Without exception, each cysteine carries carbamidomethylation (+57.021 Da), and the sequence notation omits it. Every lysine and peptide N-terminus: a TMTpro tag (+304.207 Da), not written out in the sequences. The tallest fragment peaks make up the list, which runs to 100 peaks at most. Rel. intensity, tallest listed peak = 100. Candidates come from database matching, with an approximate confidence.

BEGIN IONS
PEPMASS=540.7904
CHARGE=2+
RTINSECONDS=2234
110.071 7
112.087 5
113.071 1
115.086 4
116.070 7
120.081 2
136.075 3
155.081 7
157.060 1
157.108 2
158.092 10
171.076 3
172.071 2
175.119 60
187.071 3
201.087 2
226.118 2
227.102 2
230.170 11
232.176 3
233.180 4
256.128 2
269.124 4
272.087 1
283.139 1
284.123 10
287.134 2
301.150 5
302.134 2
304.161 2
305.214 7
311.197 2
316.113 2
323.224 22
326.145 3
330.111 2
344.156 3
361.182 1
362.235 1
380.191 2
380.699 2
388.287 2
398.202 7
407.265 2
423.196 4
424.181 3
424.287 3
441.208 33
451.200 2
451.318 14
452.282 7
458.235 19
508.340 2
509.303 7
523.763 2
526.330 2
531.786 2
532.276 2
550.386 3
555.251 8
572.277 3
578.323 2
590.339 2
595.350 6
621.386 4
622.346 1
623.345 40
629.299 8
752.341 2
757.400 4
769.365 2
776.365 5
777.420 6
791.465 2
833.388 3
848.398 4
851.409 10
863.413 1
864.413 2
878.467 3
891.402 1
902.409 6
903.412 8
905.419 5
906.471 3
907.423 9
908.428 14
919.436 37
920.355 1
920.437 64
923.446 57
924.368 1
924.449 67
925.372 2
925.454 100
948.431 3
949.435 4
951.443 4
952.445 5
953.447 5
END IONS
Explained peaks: 112.087 = imm. R-NH3; 120.081 = imm. F; 157.108 = y1-H2O; 158.092 = y1-NH3; 175.119 = y1; 269.124 = internal-GNP; 284.123 = internal-PGE; 287.134 = y2-NH3; 304.161 = y2; 305.214 = tag ion; 326.145 = internal-GNPG; 344.156 = y3-NH3; 361.182 = y3; 424.287 = a1; 441.208 = y4-NH3; 452.282 = b1; 458.235 = y4; 509.303 = b2; 531.786 = precursor-H2O 2+; 532.276 = precursor-NH3 2+; 555.251 = y5-NH3; 572.277 = y5; 595.350 = a3; 623.345 = b3; 629.299 = y6; 777.420 = b5
First choice: FGNPGER
Conf.: 99%
PTMs: only the fixed ones | Monoisotopic mass: 1079.5684 Da | Intensity explained: 30% | Cleavages seen: 6 of 6 | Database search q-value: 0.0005 | Source protein: Probable ATP-dependent RNA helicase DDX17 (DDX17, Q92841) | Location: 110-116 | Organism: Homo sapiens | Measured neutral mass: 1079.566 Da | Residues the ladder does not order: none

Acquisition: Species sampled: Homo sapiens. The enzyme used for digestion was trypsin. Spectra from Orbitrap Exploris 480, fragmentation method HCD.